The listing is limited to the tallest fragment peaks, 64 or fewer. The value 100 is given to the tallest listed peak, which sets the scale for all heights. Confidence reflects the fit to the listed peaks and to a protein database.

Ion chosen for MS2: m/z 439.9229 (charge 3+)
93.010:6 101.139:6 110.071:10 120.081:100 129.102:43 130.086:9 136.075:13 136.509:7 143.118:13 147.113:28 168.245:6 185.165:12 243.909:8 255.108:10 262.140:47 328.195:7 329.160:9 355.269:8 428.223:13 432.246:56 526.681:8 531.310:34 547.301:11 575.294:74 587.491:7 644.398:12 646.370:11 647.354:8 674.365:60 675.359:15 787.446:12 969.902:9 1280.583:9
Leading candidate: [+57.0215]-DRVFVLVGLDK - about even or D[+57.0215]RVFVLVGLDK - less likely
Peak identities, taking the likeliest candidate:
93.010 6 unknown
101.139 6 unknown
110.071 10 unknown
120.081 100 imm(F)
129.102 43 y(1)-H2O
130.086 9 y(1)-NH3
136.075 13 unknown
136.509 7 unknown
143.118 13 unknown
147.113 28 y(1)
168.245 6 unknown
185.165 12 unknown
243.909 8 unknown
255.108 10 unknown
262.140 47 y(2)
328.195 7 unknown
329.160 9 b(2)
355.269 8 unknown
428.223 13 b(3)
432.246 56 y(4)
526.681 8 unknown
531.310 34 y(5)
547.301 11 a(4)
575.294 74 b(4)
587.491 7 unknown
644.398 12 y(6)
646.370 11 a(5)
647.354 8 unknown
674.365 60 b(5)
675.359 15 unknown
787.446 12 b(6)
969.902 9 unknown
1280.583 9 unknown

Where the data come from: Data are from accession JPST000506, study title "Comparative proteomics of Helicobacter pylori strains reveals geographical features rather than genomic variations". Conditions of this sample: organism: Helicobacter pylori. Digestion protease: trypsin.